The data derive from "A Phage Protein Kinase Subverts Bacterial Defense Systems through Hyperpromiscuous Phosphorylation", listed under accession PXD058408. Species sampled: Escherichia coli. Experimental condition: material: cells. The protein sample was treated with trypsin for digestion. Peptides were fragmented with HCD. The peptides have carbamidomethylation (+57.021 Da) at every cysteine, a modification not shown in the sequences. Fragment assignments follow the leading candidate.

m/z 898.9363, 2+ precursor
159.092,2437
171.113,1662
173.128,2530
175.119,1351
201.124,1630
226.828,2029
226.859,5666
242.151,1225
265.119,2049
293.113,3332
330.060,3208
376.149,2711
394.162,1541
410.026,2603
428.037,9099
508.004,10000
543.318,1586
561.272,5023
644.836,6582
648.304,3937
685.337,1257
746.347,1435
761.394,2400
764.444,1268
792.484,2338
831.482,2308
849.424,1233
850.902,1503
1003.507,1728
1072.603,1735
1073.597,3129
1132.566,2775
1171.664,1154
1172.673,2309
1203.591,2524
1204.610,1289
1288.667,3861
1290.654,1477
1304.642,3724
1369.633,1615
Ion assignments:
ion	m/z
y5	561.272
y6 +S	648.304
y7 +L	761.394
y9 +EL	1003.507
y10 +E	1132.566
y11 +A	1203.591
y12 +T	1304.642
b2 +YE	293.113
b3 +T	394.162
b3-H2O	376.149
a2	265.119
Proposed peptides:
#1 YETVTAEELLSPMADK (confidence 99%)
Molecular formula: C78H125N17O29S | Calculated monoisotopic mass: 1795.8550 Da | Explained intensity: 29% | Bond coverage: 9 of 15 | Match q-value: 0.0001 | Protein: Respiratory nitrate reductase 1 alpha chain (narG, P09152) | Location: 621-636 | Protein's organism: Escherichia coli